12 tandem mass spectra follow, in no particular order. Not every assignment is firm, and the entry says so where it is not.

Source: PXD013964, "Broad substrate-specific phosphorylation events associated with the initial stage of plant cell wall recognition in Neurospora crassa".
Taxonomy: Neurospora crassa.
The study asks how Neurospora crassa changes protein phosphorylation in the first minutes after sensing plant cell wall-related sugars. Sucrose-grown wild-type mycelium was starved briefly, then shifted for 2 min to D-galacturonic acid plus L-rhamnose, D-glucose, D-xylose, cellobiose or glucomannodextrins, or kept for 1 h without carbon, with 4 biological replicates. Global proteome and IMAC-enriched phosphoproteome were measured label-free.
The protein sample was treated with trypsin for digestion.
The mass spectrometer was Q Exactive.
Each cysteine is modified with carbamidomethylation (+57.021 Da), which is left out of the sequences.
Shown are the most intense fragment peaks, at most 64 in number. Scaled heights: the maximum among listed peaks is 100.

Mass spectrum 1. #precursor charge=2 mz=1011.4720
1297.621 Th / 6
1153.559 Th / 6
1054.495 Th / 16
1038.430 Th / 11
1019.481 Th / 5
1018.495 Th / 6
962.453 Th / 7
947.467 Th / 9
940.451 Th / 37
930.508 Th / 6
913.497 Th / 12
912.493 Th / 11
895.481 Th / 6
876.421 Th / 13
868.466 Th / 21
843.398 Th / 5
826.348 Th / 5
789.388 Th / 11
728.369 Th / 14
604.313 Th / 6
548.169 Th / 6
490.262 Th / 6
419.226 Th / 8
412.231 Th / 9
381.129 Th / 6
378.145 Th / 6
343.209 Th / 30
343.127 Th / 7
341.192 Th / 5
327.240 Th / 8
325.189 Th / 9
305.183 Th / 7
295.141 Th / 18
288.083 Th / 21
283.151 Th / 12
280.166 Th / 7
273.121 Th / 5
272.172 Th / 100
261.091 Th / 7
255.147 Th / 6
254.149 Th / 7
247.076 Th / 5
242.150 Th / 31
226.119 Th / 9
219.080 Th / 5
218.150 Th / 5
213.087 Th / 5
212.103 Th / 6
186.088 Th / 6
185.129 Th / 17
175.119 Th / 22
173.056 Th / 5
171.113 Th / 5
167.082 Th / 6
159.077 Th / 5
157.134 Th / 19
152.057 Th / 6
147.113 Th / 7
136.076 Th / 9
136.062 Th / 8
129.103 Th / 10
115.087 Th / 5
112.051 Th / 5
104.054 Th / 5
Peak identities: 157.134 [a2], 159.077 [int(TG)], 171.113 [int(IG)], 175.119 [y1], 185.129 [b2], 212.103 [int(NP)], 213.087 [int(PD)], 242.150 [b3], 255.147 [y2-NH3], 272.172 [y2], 273.121 [int(TGN)], 341.192 [y3-H3PO4], 412.231 [y4-H3PO4], 728.369 [y7-H3PO4], 826.348 [y7], 843.398 [y8-H3PO4], 940.451 [y9-H3PO4], 1038.430 [y9], 1054.495 [y10-H3PO4], 1153.559 [y11-H3PO4], 1297.621 [y13-H3PO4]
Sequence: AIGLTGNGSVNPDSTQAS(ph)PR, probability 0.99

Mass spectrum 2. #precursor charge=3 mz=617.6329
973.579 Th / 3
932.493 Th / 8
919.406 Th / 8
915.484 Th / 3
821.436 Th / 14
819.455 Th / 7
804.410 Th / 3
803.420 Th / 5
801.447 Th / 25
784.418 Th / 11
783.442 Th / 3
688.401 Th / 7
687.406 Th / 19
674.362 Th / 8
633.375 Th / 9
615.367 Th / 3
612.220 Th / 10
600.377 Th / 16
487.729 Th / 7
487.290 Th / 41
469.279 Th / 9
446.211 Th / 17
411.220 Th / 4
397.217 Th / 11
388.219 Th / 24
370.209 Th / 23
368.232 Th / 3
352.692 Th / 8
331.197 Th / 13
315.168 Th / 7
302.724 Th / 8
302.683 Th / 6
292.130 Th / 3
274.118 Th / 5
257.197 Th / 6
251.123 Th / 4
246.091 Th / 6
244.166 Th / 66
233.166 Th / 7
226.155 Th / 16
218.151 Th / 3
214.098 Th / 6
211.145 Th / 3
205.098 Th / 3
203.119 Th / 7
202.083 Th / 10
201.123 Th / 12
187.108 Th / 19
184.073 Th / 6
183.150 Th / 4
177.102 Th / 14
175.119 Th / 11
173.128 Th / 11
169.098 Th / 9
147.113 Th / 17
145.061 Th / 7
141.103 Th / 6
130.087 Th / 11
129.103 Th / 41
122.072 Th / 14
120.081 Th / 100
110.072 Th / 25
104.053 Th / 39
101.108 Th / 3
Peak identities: 101.108 [a1], 104.053 [imm. M], 120.081 [imm. F], 129.103 [b2(2+)], 130.087 [y1-NH3], 145.061 [int(SG)], 147.113 [y1], 173.128 [int(SL-CO)], 177.102 [int(GF-CO)], 184.073 [int(NS-H2O)], 201.123 [int(SL)], 202.083 [int(NS)], 205.098 [int(GF)], 226.155 [y2-H2O], 244.166 [y2], 246.091 [int(MN)], 257.197 [b2], 274.118 [int(SGF-H2O)], 292.130 [int(SGF)], 315.168 [int(NSL)], 331.197 [y3], 370.209 [y4-H2O], 388.219 [y4], 411.220 [b8-H3PO4(2+)], 446.211 [int(MNSL)], 469.279 [y5-H2O], 487.290 [y5], 600.377 [y6], 674.362 [b7-H3PO4], 687.406 [y7], 783.442 [y8-H2O], 784.418 [y8-NH3], 801.447 [y8], 821.436 [b8-H3PO4], 919.406 [b8], 932.493 [y9]
Sequence: KKSGFS(ph)GFMNSLVGSPK, probability 0.50; or KKS(ph)GFSGFMNSLVGSPK, probability 0.45
Too few site-determining ions to place the modification firmly.

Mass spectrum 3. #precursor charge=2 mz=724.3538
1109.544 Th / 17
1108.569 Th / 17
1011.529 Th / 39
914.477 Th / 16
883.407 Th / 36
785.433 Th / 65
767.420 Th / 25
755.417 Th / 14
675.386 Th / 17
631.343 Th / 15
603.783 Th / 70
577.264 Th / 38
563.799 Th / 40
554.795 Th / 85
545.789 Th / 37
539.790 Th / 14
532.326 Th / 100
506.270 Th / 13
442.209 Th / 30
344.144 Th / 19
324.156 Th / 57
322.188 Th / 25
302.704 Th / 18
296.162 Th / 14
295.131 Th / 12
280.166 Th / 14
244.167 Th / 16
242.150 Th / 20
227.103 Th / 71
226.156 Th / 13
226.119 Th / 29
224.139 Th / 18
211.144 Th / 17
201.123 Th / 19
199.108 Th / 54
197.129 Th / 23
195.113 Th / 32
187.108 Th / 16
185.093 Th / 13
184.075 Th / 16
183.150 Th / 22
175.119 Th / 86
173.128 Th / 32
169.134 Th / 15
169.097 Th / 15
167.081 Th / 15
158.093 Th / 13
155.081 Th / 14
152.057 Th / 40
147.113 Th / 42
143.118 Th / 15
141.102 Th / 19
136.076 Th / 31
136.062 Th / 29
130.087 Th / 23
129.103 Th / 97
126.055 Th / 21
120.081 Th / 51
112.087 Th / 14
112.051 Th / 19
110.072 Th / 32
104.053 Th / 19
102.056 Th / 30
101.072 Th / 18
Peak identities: 101.072 [a2], 102.056 [imm. E], 112.087 [imm. R-NH3], 120.081 [imm. F], 158.093 [y1-NH3], 175.119 [y1], 224.139 [b3-H2O], 242.150 [b3], 322.188 [y2], 324.156 [int(PPE)], 442.209 [y7(2+)], 506.270 [y9-H3PO4(2+)], 532.326 [y4], 554.795 [y10-H3PO4(2+)], 603.783 [y10(2+)], 785.433 [y7-H3PO4], 883.407 [y7], 914.477 [y8-H3PO4], 1011.529 [y9-H3PO4], 1108.569 [y10-H3PO4]
Sequence: GALPPEPSS(ph)PLFR, probability 0.80; or GALPPEPS(ph)SPLFR, probability 0.15
Too few site-determining ions to place the modification firmly.

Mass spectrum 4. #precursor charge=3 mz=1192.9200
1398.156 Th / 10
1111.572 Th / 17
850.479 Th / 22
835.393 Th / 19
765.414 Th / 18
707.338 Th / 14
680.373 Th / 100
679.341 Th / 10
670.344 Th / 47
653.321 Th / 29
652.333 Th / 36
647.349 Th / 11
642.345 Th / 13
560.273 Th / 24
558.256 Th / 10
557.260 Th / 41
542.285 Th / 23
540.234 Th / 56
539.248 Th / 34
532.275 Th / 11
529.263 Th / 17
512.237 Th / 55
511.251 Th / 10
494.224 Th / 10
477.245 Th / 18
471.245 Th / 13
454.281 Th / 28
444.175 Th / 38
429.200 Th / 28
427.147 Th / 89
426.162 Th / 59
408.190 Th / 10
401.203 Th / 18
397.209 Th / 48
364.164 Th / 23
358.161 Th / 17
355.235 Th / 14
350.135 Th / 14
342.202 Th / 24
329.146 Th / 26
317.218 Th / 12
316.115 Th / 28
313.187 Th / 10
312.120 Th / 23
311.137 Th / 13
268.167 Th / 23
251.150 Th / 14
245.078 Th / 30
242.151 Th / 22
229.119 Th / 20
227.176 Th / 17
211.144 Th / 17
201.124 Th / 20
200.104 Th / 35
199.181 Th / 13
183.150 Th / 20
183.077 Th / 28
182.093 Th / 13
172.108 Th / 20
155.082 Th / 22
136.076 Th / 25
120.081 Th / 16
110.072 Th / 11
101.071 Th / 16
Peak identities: 101.071 [a1], 110.072 [imm. H], 120.081 [imm. F], 136.076 [imm. Y], 172.108 [a2], 182.093 [b2-H2O], 183.077 [b2-NH3], 183.150 [int(IP-CO)], 199.181 [int(IL-CO)], 200.104 [b2], 201.124 [int(DI-CO)], 211.144 [int(IP)], 227.176 [int(IL)], 229.119 [int(DI)], 245.078 [int(ED)], 251.150 [int(HI)], 268.167 [int(PLG)], 311.137 [b3-H2O], 312.120 [b3-NH3], 316.115 [int(AED)], 317.218 [y3], 329.146 [b3], 342.202 [int(DIL)], 350.135 [int(GEY)], 358.161 [int(EDI)], 364.164 [int(PEH)], 397.209 [int(PLGE)], 426.162 [b4-H2O], 427.147 [b4-NH3], 429.200 [int(AEDI)], 444.175 [b4], 454.281 [y4], 471.245 [int(EDIL)], 477.245 [int(LPEH)], 529.263 [a5], 539.248 [b5-H2O], 540.234 [b5-NH3], 557.260 [b5], 560.273 [int(PLGEY)], 642.345 [a6], 652.333 [b6-H2O], 653.321 [b6-NH3], 670.344 [b6], 680.373 [y6], 707.338 [int(PLGEYF)], 765.414 [b7-H2O], 850.479 [y8]
Sequence: QAEDILIPLGEYFQVQDDYLDNFGLPEHIGK, probability 0.90

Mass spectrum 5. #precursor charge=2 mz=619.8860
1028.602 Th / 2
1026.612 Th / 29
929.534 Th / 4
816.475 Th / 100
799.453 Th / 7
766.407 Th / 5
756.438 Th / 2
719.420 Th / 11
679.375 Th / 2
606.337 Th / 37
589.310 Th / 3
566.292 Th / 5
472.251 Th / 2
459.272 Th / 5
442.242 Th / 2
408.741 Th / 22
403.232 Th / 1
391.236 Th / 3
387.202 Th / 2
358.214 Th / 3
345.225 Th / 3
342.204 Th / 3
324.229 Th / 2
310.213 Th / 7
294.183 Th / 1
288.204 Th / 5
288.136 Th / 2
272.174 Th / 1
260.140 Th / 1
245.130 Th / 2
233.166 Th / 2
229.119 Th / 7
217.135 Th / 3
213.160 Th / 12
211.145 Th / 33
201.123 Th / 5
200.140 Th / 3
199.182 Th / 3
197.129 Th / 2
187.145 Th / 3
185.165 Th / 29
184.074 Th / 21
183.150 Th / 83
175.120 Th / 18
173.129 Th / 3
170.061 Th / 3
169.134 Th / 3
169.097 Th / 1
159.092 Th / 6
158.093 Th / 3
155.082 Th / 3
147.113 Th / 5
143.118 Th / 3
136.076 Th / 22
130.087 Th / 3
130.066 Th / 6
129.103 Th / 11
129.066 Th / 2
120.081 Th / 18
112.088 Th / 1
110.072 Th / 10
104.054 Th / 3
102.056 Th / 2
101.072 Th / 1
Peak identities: 112.088 [imm. R-NH3], 120.081 [imm. F], 158.093 [y1-NH3], 175.120 [y1], 183.150 [int(LP-CO)], 185.165 [a2], 211.145 [int(LP)], 213.160 [b2], 288.204 [y2], 310.213 [b3], 324.229 [int(LPL)], 345.225 [y3], 358.214 [int(PIF)], 408.741 [y7(2+)], 442.242 [y4-NH3], 459.272 [y4], 589.310 [y5-NH3], 606.337 [y5], 719.420 [y6], 799.453 [y7-NH3], 816.475 [y7], 1026.612 [y9]
Sequence: VLPLPIFNGLR, probability 0.99

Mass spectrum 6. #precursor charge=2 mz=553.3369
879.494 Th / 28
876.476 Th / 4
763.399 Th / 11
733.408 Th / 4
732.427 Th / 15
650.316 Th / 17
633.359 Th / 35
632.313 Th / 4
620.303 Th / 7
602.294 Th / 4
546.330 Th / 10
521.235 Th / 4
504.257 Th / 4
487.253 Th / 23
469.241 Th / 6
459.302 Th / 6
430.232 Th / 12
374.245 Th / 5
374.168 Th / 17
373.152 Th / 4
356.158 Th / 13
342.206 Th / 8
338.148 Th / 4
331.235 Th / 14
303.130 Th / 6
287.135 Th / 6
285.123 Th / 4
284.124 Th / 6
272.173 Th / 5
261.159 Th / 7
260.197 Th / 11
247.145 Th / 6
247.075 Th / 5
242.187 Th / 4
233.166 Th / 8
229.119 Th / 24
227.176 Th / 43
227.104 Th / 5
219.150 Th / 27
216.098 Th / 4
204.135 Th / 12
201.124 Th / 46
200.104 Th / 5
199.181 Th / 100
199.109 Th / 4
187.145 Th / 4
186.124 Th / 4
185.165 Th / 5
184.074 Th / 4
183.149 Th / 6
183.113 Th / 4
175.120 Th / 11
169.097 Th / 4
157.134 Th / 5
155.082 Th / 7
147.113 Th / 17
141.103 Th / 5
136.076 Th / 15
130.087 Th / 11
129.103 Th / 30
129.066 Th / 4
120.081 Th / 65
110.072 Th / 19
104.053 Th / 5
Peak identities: 120.081 [imm. F], 129.066 [int(GA)], 129.103 [y1-H2O], 130.087 [y1-NH3], 147.113 [y1], 199.181 [a2], 200.104 [int(GAA)], 216.098 [int(SGA)], 219.150 [int(FV-CO)], 227.176 [b2], 233.166 [int(IF-CO)], 242.187 [y2-H2O], 247.145 [int(FV)], 260.197 [y2], 261.159 [int(IF)], 287.135 [int(SGAA)], 303.130 [int(SSGA)], 331.235 [y3], 374.245 [b3], 546.330 [y6], 633.359 [y7], 732.427 [y8], 879.494 [y9]
Sequence: IIFVSSGAAIK, probability 0.99

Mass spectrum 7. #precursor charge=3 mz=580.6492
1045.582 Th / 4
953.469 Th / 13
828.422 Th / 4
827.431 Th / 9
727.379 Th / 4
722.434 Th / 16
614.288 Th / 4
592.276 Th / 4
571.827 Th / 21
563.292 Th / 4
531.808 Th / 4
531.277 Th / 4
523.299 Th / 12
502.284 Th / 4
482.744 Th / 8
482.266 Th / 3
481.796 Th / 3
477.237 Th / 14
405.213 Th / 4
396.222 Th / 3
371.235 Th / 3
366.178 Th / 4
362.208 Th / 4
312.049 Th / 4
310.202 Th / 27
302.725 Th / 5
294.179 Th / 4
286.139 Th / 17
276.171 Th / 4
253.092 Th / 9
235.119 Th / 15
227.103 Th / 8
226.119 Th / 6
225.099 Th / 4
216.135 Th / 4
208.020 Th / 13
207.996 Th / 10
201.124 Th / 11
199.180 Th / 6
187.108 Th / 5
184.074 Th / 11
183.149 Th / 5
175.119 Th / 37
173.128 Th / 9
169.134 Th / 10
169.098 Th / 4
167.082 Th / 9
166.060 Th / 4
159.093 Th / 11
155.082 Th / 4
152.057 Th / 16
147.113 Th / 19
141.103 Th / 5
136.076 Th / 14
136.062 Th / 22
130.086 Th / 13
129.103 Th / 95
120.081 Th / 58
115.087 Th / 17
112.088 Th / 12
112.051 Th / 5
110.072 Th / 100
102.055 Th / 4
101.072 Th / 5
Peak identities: 102.055 [imm. E], 110.072 [imm. H], 120.081 [imm. F], 129.103 [y1-H2O], 130.086 [y1-NH3], 147.113 [y1], 187.108 [y2-NH3], 276.171 [b2], 286.139 [int(GDI)], 362.208 [y4], 366.178 [int(LHD)], 477.237 [y5], 592.276 [int(PELHD)], 614.288 [y6], 727.379 [y7], 953.469 [y9]
Sequence: FKGDIIIPELHDASGK, probability 0.90

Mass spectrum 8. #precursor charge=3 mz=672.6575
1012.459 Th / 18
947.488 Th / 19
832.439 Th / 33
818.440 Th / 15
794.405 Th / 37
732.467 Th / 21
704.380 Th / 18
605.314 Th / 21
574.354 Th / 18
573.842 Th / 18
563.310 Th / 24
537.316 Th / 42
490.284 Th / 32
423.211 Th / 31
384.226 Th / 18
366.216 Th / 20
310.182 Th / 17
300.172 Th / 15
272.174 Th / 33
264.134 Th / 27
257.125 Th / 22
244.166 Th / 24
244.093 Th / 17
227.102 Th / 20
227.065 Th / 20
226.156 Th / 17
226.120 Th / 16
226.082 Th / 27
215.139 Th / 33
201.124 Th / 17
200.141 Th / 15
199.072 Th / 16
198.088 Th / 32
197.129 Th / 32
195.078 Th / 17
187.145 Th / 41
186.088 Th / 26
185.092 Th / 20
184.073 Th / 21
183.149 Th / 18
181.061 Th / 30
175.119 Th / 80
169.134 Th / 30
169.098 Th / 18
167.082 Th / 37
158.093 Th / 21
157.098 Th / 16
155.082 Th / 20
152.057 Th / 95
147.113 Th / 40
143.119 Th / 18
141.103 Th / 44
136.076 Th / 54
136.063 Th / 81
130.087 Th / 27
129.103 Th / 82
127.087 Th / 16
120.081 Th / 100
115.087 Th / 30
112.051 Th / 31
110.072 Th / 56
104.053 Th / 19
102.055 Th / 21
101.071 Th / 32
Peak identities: 101.071 [a1], 104.053 [imm. M], 158.093 [y1-NH3], 175.119 [y1], 226.082 [b2-H2O], 227.065 [b2-NH3], 244.093 [b2], 490.284 [y4], 563.310 [y10(2+)], 605.314 [y5], 704.380 [y6], 832.439 [y7]
Sequence: QDPSKAPS(ph)PPVQVDLAMR, probability 0.80; or QDPS(ph)KAPSPPVQVDLAMR, probability 0.10
Too few site-determining ions to place the modification firmly.

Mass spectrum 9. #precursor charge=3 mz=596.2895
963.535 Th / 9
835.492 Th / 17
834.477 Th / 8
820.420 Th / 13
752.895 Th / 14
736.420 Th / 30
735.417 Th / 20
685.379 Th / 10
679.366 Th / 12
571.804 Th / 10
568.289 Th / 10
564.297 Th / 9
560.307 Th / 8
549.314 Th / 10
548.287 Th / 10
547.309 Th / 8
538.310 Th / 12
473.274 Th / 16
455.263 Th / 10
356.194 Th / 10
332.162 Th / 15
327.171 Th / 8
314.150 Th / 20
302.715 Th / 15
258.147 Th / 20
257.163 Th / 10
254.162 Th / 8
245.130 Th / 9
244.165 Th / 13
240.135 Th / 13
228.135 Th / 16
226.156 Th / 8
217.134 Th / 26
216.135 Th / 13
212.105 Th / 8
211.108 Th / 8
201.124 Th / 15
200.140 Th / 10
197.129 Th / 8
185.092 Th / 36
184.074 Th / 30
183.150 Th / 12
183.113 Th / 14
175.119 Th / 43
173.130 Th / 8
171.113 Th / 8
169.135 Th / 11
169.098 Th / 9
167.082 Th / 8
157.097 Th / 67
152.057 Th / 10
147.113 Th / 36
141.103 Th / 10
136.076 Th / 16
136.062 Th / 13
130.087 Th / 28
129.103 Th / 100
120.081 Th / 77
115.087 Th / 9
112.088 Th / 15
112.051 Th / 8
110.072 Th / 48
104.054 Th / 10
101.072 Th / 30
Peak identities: 101.072 [imm. Q], 112.088 [imm. R-NH3], 120.081 [imm. F], 129.103 [y1-H2O], 130.087 [y1-NH3], 136.076 [imm. Y], 147.113 [y1], 157.097 [a2], 167.082 [b2-H2O], 185.092 [b2], 228.135 [y4-H2O(2+)], 257.163 [y2-H2O], 258.147 [y2-NH3], 314.150 [b3-H2O], 332.162 [b3], 455.263 [y4-H2O], 473.274 [y4], 560.307 [y5], 571.804 [y10-H3PO4(2+)], 679.366 [y12-H3PO4(2+)], 752.895 [y13-H3PO4(2+)], 820.420 [y7]
Sequence: SPFSKPRS(ph)PYSPTQK, probability 0.95

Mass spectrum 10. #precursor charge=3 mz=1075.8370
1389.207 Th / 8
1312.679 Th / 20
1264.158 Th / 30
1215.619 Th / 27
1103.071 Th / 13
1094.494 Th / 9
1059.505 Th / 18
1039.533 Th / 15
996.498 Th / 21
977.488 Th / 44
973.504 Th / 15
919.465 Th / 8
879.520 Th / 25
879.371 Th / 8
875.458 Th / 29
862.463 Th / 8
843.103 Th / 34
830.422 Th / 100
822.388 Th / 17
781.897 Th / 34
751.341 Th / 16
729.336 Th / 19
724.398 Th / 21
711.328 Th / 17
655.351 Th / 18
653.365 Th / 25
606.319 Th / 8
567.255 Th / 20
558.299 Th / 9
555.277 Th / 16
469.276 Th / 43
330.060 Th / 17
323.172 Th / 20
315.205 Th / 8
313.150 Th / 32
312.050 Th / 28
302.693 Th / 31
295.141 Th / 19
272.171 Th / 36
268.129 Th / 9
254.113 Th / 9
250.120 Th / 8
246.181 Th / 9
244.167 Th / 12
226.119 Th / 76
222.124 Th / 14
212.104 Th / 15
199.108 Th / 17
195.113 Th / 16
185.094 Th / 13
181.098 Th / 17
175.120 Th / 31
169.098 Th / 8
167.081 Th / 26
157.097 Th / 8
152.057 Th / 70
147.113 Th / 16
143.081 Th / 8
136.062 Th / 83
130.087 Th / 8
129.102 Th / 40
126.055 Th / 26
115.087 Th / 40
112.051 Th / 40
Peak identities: 129.102 [y1-H2O], 130.087 [y1-NH3], 147.113 [y1], 181.098 [b2-H2O], 199.108 [b2], 246.181 [y2], 268.129 [b3-H2O], 295.141 [int(PTN-H2O)], 313.150 [int(PTN)], 315.205 [y3-H3PO4], 323.172 [int(PQP)], 469.276 [y5-H3PO4], 555.277 [b6-H2O], 567.255 [y5], 653.365 [y7-H3PO4], 724.398 [y8-H3PO4], 729.336 [b8-H2O], 751.341 [y7], 781.897 [y16-H3PO4(2+)], 830.422 [y17-H3PO4(2+)], 1059.505 [b11]
Sequence: TPSSTVSSPTNPQPSPPPSSNQVEAPSPGS(ph)VK, probability 0.90

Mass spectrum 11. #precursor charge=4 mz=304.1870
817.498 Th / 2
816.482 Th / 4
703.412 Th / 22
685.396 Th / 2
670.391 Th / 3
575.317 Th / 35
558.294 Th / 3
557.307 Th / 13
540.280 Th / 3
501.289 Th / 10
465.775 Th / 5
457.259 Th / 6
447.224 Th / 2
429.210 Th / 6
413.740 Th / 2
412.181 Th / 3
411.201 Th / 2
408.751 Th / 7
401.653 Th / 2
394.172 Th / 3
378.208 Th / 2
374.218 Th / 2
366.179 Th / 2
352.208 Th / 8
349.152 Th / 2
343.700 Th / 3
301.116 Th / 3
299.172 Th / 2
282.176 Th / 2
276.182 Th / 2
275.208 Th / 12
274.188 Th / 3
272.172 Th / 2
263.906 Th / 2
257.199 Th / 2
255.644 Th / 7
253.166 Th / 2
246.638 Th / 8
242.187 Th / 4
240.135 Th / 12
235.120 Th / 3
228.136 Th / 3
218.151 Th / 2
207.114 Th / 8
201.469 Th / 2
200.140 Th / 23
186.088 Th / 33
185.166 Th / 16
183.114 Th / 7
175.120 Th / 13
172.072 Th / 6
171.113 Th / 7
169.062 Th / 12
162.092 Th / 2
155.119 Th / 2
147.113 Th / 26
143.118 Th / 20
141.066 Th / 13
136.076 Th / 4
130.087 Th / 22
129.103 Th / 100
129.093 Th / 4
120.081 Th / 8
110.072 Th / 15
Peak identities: 129.103 [y1-H2O], 130.087 [y1-NH3], 147.113 [y1], 185.166 [a2], 257.199 [y2-H2O], 275.208 [y2], 299.172 [int(ANL)], 301.116 [int(GNE)], 343.700 [y6-NH3(2+)], 352.208 [y6(2+)], 408.751 [y7(2+)], 429.210 [int(KGNE)], 457.259 [y8-NH3(2+)], 465.775 [y8(2+)], 501.289 [y9(2+)], 557.307 [y5-H2O], 558.294 [y5-NH3], 575.317 [y5], 685.396 [y6-H2O], 703.412 [y6], 816.482 [y7]
Sequence: IVANLKGNEKK, probability 0.99

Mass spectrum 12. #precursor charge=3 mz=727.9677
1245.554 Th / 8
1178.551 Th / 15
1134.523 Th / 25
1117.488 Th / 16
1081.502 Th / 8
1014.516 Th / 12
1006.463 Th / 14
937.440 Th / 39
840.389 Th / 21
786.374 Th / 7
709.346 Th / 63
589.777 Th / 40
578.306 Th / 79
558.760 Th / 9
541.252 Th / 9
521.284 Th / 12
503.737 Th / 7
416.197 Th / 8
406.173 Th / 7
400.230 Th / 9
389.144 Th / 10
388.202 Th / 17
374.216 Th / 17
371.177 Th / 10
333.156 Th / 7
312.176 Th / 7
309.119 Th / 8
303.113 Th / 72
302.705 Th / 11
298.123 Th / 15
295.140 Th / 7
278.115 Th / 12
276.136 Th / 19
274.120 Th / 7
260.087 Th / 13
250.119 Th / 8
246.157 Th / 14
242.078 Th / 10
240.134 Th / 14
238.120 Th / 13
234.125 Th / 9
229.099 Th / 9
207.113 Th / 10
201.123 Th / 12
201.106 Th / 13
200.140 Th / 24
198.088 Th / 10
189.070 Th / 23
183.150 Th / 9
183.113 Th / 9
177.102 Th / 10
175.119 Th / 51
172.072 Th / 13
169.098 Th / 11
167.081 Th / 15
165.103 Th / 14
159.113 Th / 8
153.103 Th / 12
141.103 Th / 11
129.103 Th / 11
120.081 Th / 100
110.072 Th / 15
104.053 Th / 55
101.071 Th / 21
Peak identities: 101.071 [imm. Q], 104.053 [imm. M], 120.081 [imm. F], 172.072 [int(GN)], 175.119 [y1], 189.070 [b2], 201.106 [int(PM-CO)], 229.099 [int(PM)], 242.078 [int(DGS-H2O)], 246.157 [y2], 260.087 [int(DGS)], 276.136 [int(FQ)], 303.113 [b3], 333.156 [int(GFQ)], 374.216 [y3], 388.202 [a4], 416.197 [b4], 503.737 [y9-H3PO4(2+)], 521.284 [y4], 578.306 [y5], 709.346 [y6], 840.389 [y7], 937.440 [y8], 1006.463 [y9-H3PO4], 1134.523 [y10-H3PO4]
Sequence: MGNIDGSFQQS(ph)PMMGFQAR, probability 0.99